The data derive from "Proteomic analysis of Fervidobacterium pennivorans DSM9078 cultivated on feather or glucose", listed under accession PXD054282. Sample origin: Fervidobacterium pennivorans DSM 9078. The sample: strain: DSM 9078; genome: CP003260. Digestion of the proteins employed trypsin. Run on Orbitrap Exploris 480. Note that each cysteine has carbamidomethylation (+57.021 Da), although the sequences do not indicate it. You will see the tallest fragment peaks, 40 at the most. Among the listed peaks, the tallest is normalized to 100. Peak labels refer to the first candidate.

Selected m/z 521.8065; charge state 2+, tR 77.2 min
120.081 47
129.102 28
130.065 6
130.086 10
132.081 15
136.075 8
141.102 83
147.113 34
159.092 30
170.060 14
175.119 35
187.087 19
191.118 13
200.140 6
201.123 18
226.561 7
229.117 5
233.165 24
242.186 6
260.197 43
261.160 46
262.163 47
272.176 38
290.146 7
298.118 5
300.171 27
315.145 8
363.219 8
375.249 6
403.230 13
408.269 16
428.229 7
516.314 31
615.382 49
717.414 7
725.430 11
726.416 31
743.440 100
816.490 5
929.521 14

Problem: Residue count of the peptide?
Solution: It has 8 residues.

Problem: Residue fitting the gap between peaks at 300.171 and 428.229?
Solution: A gap of 128.058 fits glutamine (Q), residue mass 128.059.

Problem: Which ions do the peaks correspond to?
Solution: immonium W = 159.092; y(1)+ = 175.119; internal-LD-CO = 201.123; internal-LD = 229.117; a(2)+ = 272.176; y(2)+ = 290.146; b(2)+ = 300.171; internal-WQ = 315.145; y(6)-H2O++ = 363.219; y(3)+ = 403.230; b(3)+ = 428.229; y(4)+ = 516.314; y(5)+ = 615.382; y(6)-H2O+ = 725.430; y(6)-NH3+ = 726.416; y(6)+ = 743.440; y(7)+ = 929.521

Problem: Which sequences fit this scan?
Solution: LWQVLLDR (confident)

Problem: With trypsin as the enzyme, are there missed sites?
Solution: No.

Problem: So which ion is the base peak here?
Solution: m/z 743.440 corresponds to y(6)+, i.e. the last 6 residues (QVLLDR), charge 1+.